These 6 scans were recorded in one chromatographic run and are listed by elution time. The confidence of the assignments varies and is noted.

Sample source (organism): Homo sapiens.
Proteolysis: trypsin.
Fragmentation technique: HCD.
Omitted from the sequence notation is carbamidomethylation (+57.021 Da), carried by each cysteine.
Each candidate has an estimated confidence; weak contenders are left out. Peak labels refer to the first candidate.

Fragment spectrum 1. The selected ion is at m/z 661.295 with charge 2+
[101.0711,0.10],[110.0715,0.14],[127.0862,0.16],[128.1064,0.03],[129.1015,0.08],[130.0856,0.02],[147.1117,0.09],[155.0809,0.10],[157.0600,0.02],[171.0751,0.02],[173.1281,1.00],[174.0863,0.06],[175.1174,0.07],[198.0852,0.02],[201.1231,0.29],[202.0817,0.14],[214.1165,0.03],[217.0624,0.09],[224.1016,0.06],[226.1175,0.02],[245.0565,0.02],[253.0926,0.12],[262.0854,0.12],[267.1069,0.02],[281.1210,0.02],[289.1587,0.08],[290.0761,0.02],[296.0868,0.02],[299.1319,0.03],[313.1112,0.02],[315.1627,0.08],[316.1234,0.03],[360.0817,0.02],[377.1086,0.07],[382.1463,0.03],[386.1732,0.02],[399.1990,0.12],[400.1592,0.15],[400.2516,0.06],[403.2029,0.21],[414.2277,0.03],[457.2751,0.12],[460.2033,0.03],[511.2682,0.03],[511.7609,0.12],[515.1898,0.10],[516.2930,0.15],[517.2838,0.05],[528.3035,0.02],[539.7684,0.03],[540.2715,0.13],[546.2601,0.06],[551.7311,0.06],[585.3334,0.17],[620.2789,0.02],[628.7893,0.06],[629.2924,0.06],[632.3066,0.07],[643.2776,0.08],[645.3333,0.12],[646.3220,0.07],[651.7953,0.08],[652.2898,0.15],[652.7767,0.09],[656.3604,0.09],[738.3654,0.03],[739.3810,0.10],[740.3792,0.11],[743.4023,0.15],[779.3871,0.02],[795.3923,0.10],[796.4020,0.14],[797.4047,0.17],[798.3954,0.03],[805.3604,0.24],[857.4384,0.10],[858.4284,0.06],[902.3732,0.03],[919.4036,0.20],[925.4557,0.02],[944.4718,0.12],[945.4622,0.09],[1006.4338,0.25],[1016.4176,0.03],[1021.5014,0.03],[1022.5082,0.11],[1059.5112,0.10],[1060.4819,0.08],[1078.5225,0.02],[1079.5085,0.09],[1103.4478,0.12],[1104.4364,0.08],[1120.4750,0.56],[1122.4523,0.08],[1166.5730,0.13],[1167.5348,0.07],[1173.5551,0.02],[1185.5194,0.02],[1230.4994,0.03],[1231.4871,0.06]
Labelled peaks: y1 +R = 175.1174, y2 +N = 289.1587, y3 +N = 403.2029, y4 +I = 516.2930, y5 +E = 645.3333, y6 +C = 805.3604, y7 +N = 919.4036, y7(2+) = 460.2033, y8 +S = 1006.4338, y9 +N = 1120.4750, b2 +TV = 201.1231, b3 +N = 315.1627, y3-NH3 = 386.1732, y7-NH3 = 902.3732, y9-NH3 = 1103.4478, y9-H2O(2+) = 551.7311, a2 = 173.1281, precursor-H2O(2+) = 651.7953, precursor-NH3(2+) = 652.2898, int. NSN = 316.1234
Best candidate: TVNSNCEINNR with an M+1 precursor
Confidence: 65%
Other contenders: TVN(deam)SNCEINNR - 20%
Deamidation and a 13C precursor both add about 1 Da.

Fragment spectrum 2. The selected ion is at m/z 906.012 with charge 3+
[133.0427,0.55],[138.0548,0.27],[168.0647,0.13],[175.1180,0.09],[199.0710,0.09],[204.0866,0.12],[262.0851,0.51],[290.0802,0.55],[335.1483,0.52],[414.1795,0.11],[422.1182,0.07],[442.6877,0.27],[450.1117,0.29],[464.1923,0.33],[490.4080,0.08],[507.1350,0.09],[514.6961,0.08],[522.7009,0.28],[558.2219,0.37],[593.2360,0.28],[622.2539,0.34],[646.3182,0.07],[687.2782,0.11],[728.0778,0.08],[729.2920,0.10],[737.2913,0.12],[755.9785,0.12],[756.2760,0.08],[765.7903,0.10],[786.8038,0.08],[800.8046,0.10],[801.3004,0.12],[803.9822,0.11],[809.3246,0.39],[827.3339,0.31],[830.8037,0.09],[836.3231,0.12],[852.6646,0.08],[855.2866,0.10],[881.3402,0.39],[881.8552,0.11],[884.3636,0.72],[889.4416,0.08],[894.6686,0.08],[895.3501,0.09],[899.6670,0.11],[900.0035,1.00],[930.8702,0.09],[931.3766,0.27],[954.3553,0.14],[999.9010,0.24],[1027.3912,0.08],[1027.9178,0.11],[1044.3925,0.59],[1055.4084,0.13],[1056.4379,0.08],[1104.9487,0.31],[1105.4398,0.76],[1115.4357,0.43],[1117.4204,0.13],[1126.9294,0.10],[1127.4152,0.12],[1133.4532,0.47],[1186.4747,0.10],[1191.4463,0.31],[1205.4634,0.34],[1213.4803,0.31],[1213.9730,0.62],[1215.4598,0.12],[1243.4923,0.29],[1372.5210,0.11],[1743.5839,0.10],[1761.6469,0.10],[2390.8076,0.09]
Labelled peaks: y1 +R = 175.1180, y2 +C = 335.1483, y3 +E = 464.1923, y4 +E = 593.2360, y6 +PH = 827.3339, y6(2+) = 414.1795, y7 +G = 884.3636, y7(2+) = 442.6877, y8 +C = 1044.3925, y8(2+) = 522.7009, y9 +A = 1115.4357, y9(2+) = 558.2219, y10 +A = 1186.4747, y11 +G = 1243.4923, y11(2+) = 622.2539, y12 +E = 1372.5210, y14(2+) +CQ = 830.8037, y15 +T = 1761.6469, y15(2+) = 881.3402, y16(2+) +V = 930.8702, y18(2+) +GH = 1027.9178, y19(2+) +G = 1056.4379, y20(2+) +P = 1104.9487, y21(2+) +G = 1133.4532, y21(3+) = 755.9785, y22(2+) +C = 1213.4803, b2 +CE = 290.0802, b3 +C = 450.1117, b4 +G = 507.1350, b8 = 855.2866, b9 +V = 954.3553, b10 +T = 1055.4084, b15(2+) = 800.8046, b16(2+) +A = 836.3231, y6-H2O = 809.3246, y8-NH3 = 1027.3912, b14-H2O(2+) = 756.2760, b21-H2O(2+) = 1117.4204, a1 = 133.0427, a2 = 262.0851, a3 = 422.1182, precursor-H2O(3+) = 899.6670, precursor-NH3(3+) = 900.0035, b15(2+) 13C = 801.3004, y16(2+) 13C = 931.3766, y22(2+) 13C = 1213.9730
Best candidate: CECGPGGHVTCQEGAACGPHEECR with an M+1 precursor
Confidence: 90%

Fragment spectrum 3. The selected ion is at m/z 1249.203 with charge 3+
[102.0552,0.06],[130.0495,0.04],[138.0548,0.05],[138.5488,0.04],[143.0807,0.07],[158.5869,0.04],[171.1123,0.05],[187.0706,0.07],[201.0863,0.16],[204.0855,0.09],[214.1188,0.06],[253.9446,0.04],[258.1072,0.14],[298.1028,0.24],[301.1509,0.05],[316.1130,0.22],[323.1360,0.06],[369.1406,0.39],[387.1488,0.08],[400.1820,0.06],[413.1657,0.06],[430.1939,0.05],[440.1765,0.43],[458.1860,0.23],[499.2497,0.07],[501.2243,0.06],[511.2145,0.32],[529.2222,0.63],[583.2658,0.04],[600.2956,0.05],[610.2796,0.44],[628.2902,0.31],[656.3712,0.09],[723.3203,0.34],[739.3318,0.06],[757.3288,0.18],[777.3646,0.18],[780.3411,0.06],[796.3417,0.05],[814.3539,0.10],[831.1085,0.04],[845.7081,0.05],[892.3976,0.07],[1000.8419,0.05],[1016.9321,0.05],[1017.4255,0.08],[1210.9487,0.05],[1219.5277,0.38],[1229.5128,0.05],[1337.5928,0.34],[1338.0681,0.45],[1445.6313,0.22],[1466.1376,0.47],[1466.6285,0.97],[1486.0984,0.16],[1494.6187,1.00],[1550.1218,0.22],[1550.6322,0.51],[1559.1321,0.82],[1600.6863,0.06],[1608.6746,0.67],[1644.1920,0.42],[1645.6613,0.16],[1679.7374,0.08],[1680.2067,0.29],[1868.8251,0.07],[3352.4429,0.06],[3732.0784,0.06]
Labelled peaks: y6 = 777.3646, y7 +D = 892.3976, y10 +PTE = 1219.5277, y10(2+) = 610.2796, y12 +PE = 1445.6313, y12(2+) = 723.3203, y13(2+) +N = 780.3411, y17(2+) = 1016.9321, y23(2+) = 1337.5928, y25(2+) +PC = 1466.1376, y26(2+) +G = 1494.6187, y27(2+) +E = 1559.1321, y28(2+) +V = 1608.6746, y29(2+) +A = 1644.1920, y30(2+) +A = 1679.7374, b2 +EG = 187.0706, b3 +E = 316.1130, b4 +A = 387.1488, b5 +A = 458.1860, b6 +A = 529.2222, b7 +V = 628.2902, b8 +E = 757.3288, b9 +G = 814.3539, y26-NH3(2+) = 1486.0984, y27-H2O(2+) = 1550.1218, y27-NH3(2+) = 1550.6322, b3-H2O = 298.1028, b4-H2O = 369.1406, b5-H2O = 440.1765, b6-H2O = 511.2145, b8-H2O = 739.3318, b9-H2O = 796.3417, a1 = 102.0552, a5 = 430.1939, a6 = 501.2243, a7 = 600.2956, int. AA = 143.0807, int. AV = 171.1123, int. EA = 201.0863, int. AAA = 214.1188, int. QE = 258.1072, y17(2+) 13C = 1017.4255, y25(2+) 13C = 1466.6285
Best candidate: EGEAAAVEGPCPSQESLSQEENPEPTEDERSEEK with an M+1 precursor
Confidence: 90%

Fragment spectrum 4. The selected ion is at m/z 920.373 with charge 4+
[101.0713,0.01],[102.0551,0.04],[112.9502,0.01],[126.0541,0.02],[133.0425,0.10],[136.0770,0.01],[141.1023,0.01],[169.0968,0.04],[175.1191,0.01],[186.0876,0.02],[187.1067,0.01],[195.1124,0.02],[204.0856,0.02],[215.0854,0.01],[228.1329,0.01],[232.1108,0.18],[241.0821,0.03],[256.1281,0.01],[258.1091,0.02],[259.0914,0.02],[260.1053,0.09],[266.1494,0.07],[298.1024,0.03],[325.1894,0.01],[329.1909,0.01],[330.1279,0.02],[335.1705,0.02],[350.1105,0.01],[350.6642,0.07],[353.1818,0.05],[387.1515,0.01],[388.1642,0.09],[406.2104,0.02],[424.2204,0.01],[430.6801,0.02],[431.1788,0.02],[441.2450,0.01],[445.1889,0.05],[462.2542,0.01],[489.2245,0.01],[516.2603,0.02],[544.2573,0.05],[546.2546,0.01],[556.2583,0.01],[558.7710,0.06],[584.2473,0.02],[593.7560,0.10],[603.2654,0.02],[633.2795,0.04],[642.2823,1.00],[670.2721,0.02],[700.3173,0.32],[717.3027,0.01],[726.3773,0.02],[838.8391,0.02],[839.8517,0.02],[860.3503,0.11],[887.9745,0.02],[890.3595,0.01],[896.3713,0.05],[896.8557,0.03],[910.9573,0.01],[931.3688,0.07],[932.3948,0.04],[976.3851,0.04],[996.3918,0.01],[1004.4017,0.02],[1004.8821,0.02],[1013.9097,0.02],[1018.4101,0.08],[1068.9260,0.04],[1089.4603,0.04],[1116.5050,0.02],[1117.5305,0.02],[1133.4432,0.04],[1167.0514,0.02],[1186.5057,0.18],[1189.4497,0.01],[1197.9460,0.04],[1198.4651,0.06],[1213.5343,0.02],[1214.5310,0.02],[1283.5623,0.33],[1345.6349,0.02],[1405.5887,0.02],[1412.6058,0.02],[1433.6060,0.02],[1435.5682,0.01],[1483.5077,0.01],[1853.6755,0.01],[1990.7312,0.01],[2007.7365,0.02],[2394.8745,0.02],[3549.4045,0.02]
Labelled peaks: y1 +R = 175.1191, y3 +GP = 329.1909, y4 +C = 489.2245, y5 +G = 546.2546, y6 +G = 603.2654, y7 +P = 700.3173, y7(2+) = 350.6642, y8 +C = 860.3503, y8(2+) = 430.6801, y9 +A = 931.3688, y10 +S = 1018.4101, y11 +A = 1089.4603, y12 +P = 1186.5057, y12(2+) = 593.7560, y13 +P = 1283.5623, y13(2+) = 642.2823, y14 +E = 1412.6058, b2 +CV = 260.1053, b3 +Q = 388.1642, b4 +G = 445.1889, b5 +V = 544.2573, b10 = 1213.5343, b12 +GY = 1433.6060, b12(2+) = 717.3027, b15(2+) +GGE = 838.8391, b16(2+) +D = 896.3713, b17(2+) +C = 976.3851, b18(2+) +G = 1004.8821, b19(2+) +Q = 1068.9260, b20(2+) +E = 1133.4432, b21 +E = 2394.8745, b21(2+) = 1197.9460, y13-H2O(2+) = 633.2795, b18-H2O = 1990.7312, b18-NH3(2+) = 996.3918, b21-NH3(2+) = 1189.4497, a1 = 133.0425, a2 = 232.1108, a5 = 516.2603, int. PA-CO = 141.1023, int. PA = 169.0968, int. QG = 186.0876, int. PP = 195.1124, int. VQ = 228.1329, int. EE-H2O = 241.0821, int. PAS = 256.1281, int. QE = 258.1091, int. EE = 259.0914, int. PPA = 266.1494, int. PPAS = 353.1818, int. QEE = 387.1515, int. PPASA = 424.2204, int. PPASAC = 584.2473, Imm-Q = 101.0713, Imm-E = 102.0551, Imm-Y = 136.0770, y8(2+) 13C = 431.1788, b10 13C = 1214.5310
Best candidate: CVQGVCLCHVGYGGEDCGQEEPPASACPGGCGPR with an M+1 precursor
Confidence: 90%

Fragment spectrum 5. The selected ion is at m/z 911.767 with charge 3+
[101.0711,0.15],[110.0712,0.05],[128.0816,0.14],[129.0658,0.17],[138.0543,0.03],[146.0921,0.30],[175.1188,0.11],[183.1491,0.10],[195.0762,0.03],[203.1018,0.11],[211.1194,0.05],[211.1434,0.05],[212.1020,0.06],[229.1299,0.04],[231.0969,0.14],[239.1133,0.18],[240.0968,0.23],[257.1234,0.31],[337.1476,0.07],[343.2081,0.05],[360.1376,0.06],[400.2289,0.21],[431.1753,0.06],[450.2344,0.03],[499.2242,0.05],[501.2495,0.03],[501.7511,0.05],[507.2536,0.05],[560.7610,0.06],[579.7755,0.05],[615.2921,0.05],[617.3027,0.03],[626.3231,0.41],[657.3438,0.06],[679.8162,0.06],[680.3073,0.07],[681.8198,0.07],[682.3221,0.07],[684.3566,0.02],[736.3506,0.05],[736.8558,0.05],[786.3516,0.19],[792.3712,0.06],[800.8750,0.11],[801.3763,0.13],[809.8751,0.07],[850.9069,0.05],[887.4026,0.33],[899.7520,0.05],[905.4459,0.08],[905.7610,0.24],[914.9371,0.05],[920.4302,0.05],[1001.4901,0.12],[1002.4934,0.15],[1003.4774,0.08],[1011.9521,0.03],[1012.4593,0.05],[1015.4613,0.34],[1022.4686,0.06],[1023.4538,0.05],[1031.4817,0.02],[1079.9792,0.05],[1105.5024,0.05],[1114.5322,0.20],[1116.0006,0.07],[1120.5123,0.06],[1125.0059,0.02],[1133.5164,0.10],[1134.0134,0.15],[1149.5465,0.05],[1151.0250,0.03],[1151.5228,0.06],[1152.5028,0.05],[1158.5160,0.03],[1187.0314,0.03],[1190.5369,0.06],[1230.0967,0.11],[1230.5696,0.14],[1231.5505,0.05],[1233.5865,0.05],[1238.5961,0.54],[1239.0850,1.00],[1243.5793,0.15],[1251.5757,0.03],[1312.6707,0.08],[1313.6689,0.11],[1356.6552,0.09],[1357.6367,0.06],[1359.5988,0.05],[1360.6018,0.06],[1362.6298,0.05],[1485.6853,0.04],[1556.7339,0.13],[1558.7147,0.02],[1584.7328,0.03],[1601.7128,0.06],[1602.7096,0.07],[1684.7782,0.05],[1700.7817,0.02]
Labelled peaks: y1 +R = 175.1188, y3 +PQ = 400.2289, y5 +PE = 626.3231, y6 +C = 786.3516, y7 +T = 887.4026, y8 +Q = 1015.4613, y9 +V = 1114.5322, y10 +E = 1243.5793, y11 +L = 1356.6552, y12 +E = 1485.6853, y13 +A = 1556.7339, y14 +Q = 1684.7782, y17(2+) +SN(deam)H = 1012.4593, y18(2+) +W = 1105.5024, y19(2+) +G = 1134.0134, y20(2+) +L = 1190.5369, y21(2+) +P = 1239.0850, b2 +QQ = 257.1234, y8-H2O(2+) = 499.2242, y19-H2O(2+) = 1125.0059, b2-H2O = 239.1133, b2-NH3 = 240.0968, b3-NH3 = 337.1476, b4-NH3 = 450.2344, b5-NH3 = 507.2536, b9-H2O = 1031.4817, b11-H2O = 1230.5696, b11-NH3 = 1231.5505, b12-H2O = 1359.5988, b12-NH3 = 1360.6018, b12-H2O(2+) = 680.3073, b13-H2O(2+) = 736.8558, b14-H2O = 1601.7128, b14-NH3 = 1602.7096, b14-H2O(2+) = 801.3763, b15-H2O = 1700.7817, b15-H2O(2+) = 850.9069, b16-H2O(2+) = 914.9371, b20-H2O(2+) = 1158.5160, a1 = 101.0711, a2 = 229.1299, precursor-H2O(3+) = 905.7610, int. PL-CO = 183.1491, int. PL = 211.1434, Imm-H = 110.0712
Best candidate: QQPLGWSN(deam)HQAELEVQTCPEPQR
Confidence: 80%
Other contenders: QQPLGWSNHQ(deam)AELEVQTCPEPQR - 10%
The peaks do not settle the modification site.

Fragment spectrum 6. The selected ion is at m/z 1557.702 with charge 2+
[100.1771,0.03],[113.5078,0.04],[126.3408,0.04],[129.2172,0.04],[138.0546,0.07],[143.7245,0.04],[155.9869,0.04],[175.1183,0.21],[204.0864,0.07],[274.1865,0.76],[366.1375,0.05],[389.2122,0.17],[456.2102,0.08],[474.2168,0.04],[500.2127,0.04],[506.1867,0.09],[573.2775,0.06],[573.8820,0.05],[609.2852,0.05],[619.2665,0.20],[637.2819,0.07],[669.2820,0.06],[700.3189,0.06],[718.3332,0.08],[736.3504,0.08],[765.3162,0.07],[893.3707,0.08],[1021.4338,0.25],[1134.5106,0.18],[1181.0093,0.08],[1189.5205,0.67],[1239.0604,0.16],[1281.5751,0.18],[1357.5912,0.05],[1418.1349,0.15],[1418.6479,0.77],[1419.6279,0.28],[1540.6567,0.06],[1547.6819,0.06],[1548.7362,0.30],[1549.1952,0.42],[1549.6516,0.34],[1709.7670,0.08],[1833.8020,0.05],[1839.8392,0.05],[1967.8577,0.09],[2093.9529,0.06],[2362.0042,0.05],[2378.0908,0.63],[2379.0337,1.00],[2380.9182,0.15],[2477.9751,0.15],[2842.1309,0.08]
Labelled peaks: y1 +R = 175.1183, y2 +V = 274.1865, y3 +D = 389.2122, y6 +CTD = 765.3162, y7 +Q = 893.3707, y8 +Q = 1021.4338, y9 +I = 1134.5106, y10 +F = 1281.5751, y11 +H = 1418.6479, y13 +YQ = 1709.7670, y20(2+) = 1189.5205, y21(2+) +V = 1239.0604, y25(2+) = 1418.1349, b6 = 637.2819, b7 +V = 736.3504, y20-NH3(2+) = 1181.0093, b5-H2O = 506.1867, b6-H2O = 619.2665, b7-H2O = 718.3332, b15-H2O = 1549.6516, a6 = 609.2852
Best candidate: YDGSTIVPGEQGAEYQHFIQQCTDDVR with an M+1 precursor
Confidence: 85%